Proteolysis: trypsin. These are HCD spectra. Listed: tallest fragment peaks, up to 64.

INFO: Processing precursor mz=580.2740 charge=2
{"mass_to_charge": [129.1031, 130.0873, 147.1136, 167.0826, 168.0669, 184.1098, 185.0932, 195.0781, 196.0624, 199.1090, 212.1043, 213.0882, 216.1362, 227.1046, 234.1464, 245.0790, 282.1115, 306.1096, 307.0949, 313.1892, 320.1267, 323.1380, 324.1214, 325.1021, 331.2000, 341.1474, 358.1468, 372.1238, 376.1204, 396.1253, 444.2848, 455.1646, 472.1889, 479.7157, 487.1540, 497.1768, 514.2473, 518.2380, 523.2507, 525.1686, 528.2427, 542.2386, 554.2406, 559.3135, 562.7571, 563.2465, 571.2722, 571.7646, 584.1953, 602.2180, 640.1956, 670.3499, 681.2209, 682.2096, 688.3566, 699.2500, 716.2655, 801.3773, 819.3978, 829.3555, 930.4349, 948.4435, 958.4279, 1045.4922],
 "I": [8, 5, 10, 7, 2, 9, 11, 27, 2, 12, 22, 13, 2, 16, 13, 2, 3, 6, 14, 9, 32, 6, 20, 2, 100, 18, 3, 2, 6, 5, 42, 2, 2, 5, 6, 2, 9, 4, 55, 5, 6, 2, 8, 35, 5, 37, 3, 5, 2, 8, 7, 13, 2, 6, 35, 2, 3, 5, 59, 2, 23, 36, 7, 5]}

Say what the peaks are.
331.20 = y(3), 819.40 = y(7), 523.25 = y(9)²⁺, 444.28 = y(4), 948.44 = y(8), 688.36 = y(6), 559.31 = y(5), 195.08 = b(2)-NH3, 930.43 = y(8)-H2O, 212.10 = b(2), 324.12 = b(3)-NH3, 341.15 = b(3), 227.10 = internal-PE, 234.15 = y(2), 670.35 = y(6)-H2O, 199.11 = internal-PE-CO, 185.09 = internal-PS, 147.11 = y(1), 313.19 = y(3)-H2O, 184.11 = a(2), 514.25 = y(9)-H2O²⁺, 602.22 = internal-PEMED, 129.10 = y(1)-H2O, 167.08 = internal-PS-H2O, 323.14 = b(3)-H2O, 376.12 = internal-MED, 130.09 = y(1)-NH3, 1045.49 = y(9), 571.76 = p-NH3²⁺, 716.27 = b(6), 358.15 = internal-PEM, 571.27 = p-H2O²⁺, 472.19 = b(4), 455.16 = b(4)-NH3, 245.08 = internal-ED, 216.14 = y(2)-H2O

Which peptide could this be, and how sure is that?
NPEMEDLPSK
Reliability: 99%
Next best: none

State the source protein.
Nuclear valosin-containing protein-like (NVL, O15381), residues 500 to 509.